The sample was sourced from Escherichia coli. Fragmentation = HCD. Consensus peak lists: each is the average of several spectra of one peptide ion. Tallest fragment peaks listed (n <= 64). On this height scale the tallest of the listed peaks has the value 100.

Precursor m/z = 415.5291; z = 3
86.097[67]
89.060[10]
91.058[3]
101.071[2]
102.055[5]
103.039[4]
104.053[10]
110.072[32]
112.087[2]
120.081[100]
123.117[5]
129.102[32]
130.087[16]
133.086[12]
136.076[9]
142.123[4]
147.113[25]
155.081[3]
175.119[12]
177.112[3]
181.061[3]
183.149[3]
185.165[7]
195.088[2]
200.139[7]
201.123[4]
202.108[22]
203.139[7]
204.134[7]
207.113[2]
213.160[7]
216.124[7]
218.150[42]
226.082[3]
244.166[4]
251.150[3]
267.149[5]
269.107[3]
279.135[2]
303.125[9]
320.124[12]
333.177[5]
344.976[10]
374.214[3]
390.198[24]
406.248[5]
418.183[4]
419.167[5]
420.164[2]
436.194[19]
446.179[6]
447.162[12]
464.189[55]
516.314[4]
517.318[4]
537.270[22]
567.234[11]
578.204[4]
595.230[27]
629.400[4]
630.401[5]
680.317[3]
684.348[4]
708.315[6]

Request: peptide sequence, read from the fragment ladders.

Neutral precursor mass: 1243.565 Da, from m/z 415.5291 at charge 3+.

Reading the y ions from the C-terminus, with water plus a proton (19.018) as the start:
y1 147.113: +128.095 = K
y2 218.150: +71.037 = A
y3 333.177: +115.027 = D
y4 390.198: +57.021 = G
y5 537.270: +147.072 = F
From: last y ion; to: whole peptide (MH+); difference: 707.30 = a gap, left open

b series, reading in from the N-terminus, initial value a proton (1.007):
b ion 226.082: +225.075 = a gap, left open
b ion 464.189: +238.107 = a gap that could be H + T
b ion 595.230: +131.041 = M
b ion 708.315: +113.085 = L/I

These steps get as far as [225.075][238.107]MLFGDAK, leaving the gaps open. L is written for L/I.

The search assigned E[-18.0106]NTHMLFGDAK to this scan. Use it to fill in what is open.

225.075: E[-18.0106]N, 225.075 by calculation
238.107: TH, 238.107 by calculation
The whole peptide comes to 1243.566 Da, against 1243.565 measured.

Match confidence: 0.99
What each peak is: 120.081: imm. F | 86.097: imm. L/I | 464.189: b4 | 218.150: y2 | 110.072: imm. H | 129.102: y1-H2O | 595.230: b5 | 147.113: y1 | 390.198: y4 | 537.270: y5 | 436.194: a4 | 130.087: y1-NH3 | 447.162: b4-NH3 | 320.124: internal FGD | 567.234: a5 | 104.053: imm. M | 200.139: y2-H2O | 446.179: b4-H2O | 708.315: b6 | 333.177: y3 | 578.204: b5-NH3 | 201.123: y2-NH3 | 269.107: internal HM | 226.082: b2 | 680.317: a6